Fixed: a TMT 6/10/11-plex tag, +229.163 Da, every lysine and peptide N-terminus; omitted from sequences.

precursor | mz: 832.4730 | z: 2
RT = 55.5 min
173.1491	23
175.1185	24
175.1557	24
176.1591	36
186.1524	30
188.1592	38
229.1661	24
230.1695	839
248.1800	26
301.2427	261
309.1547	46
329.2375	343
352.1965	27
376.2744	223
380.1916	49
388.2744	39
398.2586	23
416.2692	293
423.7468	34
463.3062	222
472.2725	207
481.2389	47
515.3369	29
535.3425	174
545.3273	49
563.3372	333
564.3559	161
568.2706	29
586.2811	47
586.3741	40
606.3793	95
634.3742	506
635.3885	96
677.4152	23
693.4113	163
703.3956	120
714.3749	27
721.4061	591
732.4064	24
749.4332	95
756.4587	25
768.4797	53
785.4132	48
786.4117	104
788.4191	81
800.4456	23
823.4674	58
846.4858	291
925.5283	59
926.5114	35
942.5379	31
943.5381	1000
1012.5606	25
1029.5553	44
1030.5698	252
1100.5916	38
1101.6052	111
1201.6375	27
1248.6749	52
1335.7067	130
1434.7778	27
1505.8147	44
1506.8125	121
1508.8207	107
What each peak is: {"943.5381": "y7", "230.1695": "intact tag", "721.4061": "b5", "634.3742": "b4", "329.2375": "b1", "563.3372": "b3", "416.2692": "b2", "846.4858": "y6", "301.2427": "a1", "1030.5698": "y8", "376.2744": "y1", "463.3062": "y2", "472.2725": "y7++", "535.3425": "a3", "693.4113": "a5", "564.3559": "y3", "1335.7067": "y11", "703.3956": "b5-H2O", "1101.6052": "y9", "635.3885": "y4", "749.4332": "y5", "606.3793": "a4", "925.5283": "y7-H2O", "823.4674": "parent-H2O++", "1248.6749": "y10", "545.3273": "b3-H2O", "380.1916": "internal-PPNA", "481.2389": "internal-PPNAT", "309.1547": "internal-PPN", "1029.5553": "b8", "388.2744": "a2", "1100.5916": "b9", "926.5114": "y7-NH3", "423.7468": "y6++", "568.2706": "internal-PPNATS", "1201.6375": "b10", "1012.5606": "y8-H2O", "732.4064": "y5-NH3", "800.4456": "b6-H2O", "398.2586": "b2-H2O"}
Peptide candidates:
1. VSFASPPNATSK	99%
Formula: C69[13C]8H124N16[15N]2O22 | Error: -1.9 ppm | Bond coverage: 11 of 11 | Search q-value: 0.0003 | Source protein: Secretory 16, isoform I (Sec16, X2JEM2) | Location: 1638-1649 | Organism: Drosophila melanogaster

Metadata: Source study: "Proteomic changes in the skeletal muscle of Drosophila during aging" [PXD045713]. The sample analysed here came from Drosophila melanogaster. Proteins were digested with trypsin. The peptide ions were fragmented by HCD; the mass spectrometer was Orbitrap Fusion.